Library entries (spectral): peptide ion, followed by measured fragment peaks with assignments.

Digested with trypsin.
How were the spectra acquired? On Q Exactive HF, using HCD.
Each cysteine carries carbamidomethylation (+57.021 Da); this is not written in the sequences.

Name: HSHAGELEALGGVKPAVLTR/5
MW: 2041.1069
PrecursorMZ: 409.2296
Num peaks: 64
143.118 3
147.112 5
157.133 4
158.092 4 y1-NH3
169.097 7 PA internal
175.119 17 y1
180.076 4
185.092 3
192.076 6
197.103 7 a2
209.080 5
210.085 7
219.972 19
225.095 5 b2
226.155 5 KP internal
243.133 5 EL internal
244.165 26
245.611 7 b5++
249.159 37
259.096 4
259.140 4 y2-NH3
268.166 11 PAV internal
271.170 9
276.167 11 y2
280.165 4
288.202 4
289.025 6
296.133 10 SHA internal
302.595 4
310.132 38 b6++
314.134 4
326.135 5
328.707 4 y6++
343.672 7
345.222 3
352.677 14
357.670 4 b7-H2O++
362.155 4 b3
366.675 31 b7++
378.077 25
389.250 18 y3
391.180 3
392.754 6 y7++
395.169 6 HAGE internal
417.198 7
422.189 5 b8-H2O++
428.133 4
431.195 35 b8++
433.193 5 b4
466.715 12 b9++
488.317 4 y4
499.311 20 y10++
510.303 6
541.334 35
559.355 8 y5
601.248 5 b6-H2O
604.341 4
619.258 36 b6
639.387 5 y6-NH3
648.379 4
656.409 100 y6
732.342 13 b7
784.499 9 y7
861.384 7 b8
Certainty: near certain, 99%